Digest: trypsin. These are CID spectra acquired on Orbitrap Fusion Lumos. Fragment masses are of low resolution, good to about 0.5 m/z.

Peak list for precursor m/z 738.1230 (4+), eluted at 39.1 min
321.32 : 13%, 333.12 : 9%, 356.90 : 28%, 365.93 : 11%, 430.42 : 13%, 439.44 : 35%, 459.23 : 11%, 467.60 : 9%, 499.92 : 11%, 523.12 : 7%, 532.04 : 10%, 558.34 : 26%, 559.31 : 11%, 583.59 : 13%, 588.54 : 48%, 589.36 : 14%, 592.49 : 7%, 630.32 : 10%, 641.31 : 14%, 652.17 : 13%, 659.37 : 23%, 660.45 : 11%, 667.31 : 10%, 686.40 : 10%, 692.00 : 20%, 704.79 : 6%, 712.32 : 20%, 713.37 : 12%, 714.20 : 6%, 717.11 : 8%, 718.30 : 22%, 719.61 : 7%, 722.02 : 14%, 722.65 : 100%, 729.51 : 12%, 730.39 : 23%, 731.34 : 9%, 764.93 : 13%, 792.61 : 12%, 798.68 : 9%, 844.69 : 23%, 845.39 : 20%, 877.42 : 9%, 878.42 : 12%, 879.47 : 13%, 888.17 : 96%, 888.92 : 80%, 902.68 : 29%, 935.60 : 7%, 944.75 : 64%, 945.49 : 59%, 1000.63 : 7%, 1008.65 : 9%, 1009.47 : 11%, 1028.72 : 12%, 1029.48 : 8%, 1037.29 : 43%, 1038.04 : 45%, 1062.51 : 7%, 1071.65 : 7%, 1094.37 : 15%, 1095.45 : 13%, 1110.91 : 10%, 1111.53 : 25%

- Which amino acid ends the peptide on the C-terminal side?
  The residue is arginine (R).

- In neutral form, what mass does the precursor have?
  A neutral mass of 2948.463 Da follows from (m/z − 1.00728) × 4.

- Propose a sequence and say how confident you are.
  1) [+229.1629]-ASAVTAM[+15.9949]GQLSSQGLHAPTSPEHAEAR - 99%

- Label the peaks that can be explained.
  712.32: y6, 1094.37: y10, 844.69: y16(2+), 888.17: y17(2+) +S, 592.49: y17(3+), 944.75: y18(2+) +L, 1008.65: y19(2+) +Q, 1037.29: y20(2+) +G, 692.00: y20(3+), 459.23: b3 +[+229.1629]-ASA, 558.34: b4 +V, 659.37: b5 +T, 730.39: b6 +A, 877.42: b7 +M[+15.9949], 439.44: b7(2+), 1062.51: b9 +GQ, 588.54: b10(2+) +L, 878.42: y8-18, 935.60: y18-18(2+), 559.31: b4+i, 660.45: b5+i, 713.37: y6+i, 731.34: b6+i, 1095.45: y10+i

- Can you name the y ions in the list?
  y6, y10, y16, y17, y18, y19 and y20.